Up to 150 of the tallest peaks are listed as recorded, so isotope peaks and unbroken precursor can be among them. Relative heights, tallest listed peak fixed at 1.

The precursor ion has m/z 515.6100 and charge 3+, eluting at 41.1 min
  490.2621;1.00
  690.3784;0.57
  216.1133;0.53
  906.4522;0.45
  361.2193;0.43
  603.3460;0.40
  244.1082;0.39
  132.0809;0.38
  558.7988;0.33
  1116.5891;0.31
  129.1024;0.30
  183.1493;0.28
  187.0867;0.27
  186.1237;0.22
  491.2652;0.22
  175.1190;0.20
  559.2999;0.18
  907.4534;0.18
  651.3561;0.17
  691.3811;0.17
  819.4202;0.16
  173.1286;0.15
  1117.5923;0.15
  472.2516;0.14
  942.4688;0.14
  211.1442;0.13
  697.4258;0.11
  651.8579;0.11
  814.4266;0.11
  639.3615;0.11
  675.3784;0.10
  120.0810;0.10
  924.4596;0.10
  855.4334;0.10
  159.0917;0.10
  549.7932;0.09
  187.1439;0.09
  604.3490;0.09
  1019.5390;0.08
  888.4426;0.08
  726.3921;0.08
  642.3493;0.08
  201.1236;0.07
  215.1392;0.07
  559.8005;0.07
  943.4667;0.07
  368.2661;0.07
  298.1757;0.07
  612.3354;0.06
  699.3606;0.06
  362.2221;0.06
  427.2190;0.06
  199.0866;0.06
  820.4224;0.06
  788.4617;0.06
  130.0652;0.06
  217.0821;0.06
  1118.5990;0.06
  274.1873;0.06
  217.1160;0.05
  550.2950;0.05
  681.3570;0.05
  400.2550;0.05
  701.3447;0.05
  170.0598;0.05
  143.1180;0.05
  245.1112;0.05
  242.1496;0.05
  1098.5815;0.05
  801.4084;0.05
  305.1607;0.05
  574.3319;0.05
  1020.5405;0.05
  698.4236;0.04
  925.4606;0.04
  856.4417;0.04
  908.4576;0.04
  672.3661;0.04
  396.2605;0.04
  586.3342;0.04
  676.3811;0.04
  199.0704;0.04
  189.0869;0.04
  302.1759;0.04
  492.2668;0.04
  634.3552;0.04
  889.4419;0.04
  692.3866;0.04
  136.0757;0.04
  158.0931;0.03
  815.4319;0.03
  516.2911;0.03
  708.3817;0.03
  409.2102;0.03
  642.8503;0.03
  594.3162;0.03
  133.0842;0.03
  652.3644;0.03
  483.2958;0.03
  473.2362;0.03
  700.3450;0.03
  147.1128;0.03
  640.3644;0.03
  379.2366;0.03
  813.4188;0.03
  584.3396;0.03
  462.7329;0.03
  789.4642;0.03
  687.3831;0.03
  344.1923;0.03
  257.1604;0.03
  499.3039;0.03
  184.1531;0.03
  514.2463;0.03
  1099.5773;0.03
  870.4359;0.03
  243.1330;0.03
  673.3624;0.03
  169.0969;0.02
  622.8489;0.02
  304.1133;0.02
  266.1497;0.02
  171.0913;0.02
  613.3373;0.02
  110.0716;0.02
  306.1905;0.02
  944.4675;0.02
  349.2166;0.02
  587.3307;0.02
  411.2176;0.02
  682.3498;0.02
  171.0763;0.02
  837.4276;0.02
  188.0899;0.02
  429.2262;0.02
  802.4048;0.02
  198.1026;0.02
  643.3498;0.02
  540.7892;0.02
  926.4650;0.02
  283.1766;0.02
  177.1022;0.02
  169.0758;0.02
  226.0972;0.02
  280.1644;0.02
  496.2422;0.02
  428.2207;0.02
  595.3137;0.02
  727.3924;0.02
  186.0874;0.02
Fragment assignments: y1-NH3 158.0931, imm W 159.0917, internal IS-CO 173.1286, y1 175.1190, internal PI-CO 183.1493, internal PI-CO isotope 184.1531, internal GK 186.1237, internal SE-CO 189.0869, internal SE-H2O 199.0704, internal IS 201.1236, internal PI 211.1442, internal LE-CO 215.1392, a2 216.1133, internal SE 217.0821, a2 isotope 217.1160, b2-H2O 226.0972, internal LE 243.1330, b2 244.1082, b2 isotope 245.1112, y2-NH3 257.1604, y2 274.1873, internal PIS-H2O 280.1644, internal GKP 283.1766, internal PIS 298.1757, y5^2+ 302.1759, internal SES 304.1133, y3-NH3 344.1923, y3 361.2193, y3 isotope 362.2221, internal GKPI 396.2605, b4-H2O 411.2176, internal PISE 427.2190, internal PISE isotope 428.2207, b4 429.2262, b9-H2O^2+ 462.7329, y4-H2O 472.2516, y4-NH3 473.2362, y4 490.2621, y4 isotope 491.2652, y4 2nd isotope 492.2668, y10-H2O^2+ 549.7932, y10-H2O^2+ isotope 550.2950, y10^2+ 558.7988, y10^2+ isotope 559.2999, y10^2+ 2nd isotope 559.8005, y5 603.3460, y5 isotope 604.3490, y11^2+ 622.8489, b6 639.3615, b6 isotope 640.3644, y12-H2O^2+ 642.3493, y12-H2O^2+ isotope 642.8503, y12-H2O^2+ 2nd isotope 643.3498, y12^2+ 651.3561, y12^2+ isotope 651.8579, y12^2+ 2nd isotope 652.3644, y6-H2O 672.3661, y6 690.3784, y6 isotope 691.3811, y6 2nd isotope 692.3866, b7-H2O 708.3817, b7 726.3921, b7 isotope 727.3924, y7-H2O 801.4084, y7-H2O isotope 802.4048, y7 819.4202, y7 isotope 820.4224, b8-H2O 837.4276, b8 855.4334, b8 isotope 856.4417, y8-H2O 888.4426, y8-H2O isotope 889.4419, y8 906.4522, y8 isotope 907.4534, y8 2nd isotope 908.4576, b9-H2O 924.4596, b9-H2O isotope 925.4606, b9-H2O 2nd isotope 926.4650, b9 942.4688, b9 isotope 943.4667, b9 2nd isotope 944.4675, y9 1019.5390, y9 isotope 1020.5405, y10-H2O 1098.5815, y10-H2O isotope 1099.5773, y10 1116.5891, y10 isotope 1117.5923, y10 2nd isotope 1118.5990
Ranking:
* GWGKPISESLESVR - very strong, 99%
PTMs: none
Calculated mass: 1543.7995 Da
Source protein: Sperm acrosome membrane-associated protein 1 (SPACA1, Q9HBV2)
Organism: Homo sapiens
Precursor neutral mass: 1543.808 Da

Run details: The sample was sourced from Homo sapiens. Fragmentation was carried out by HCD.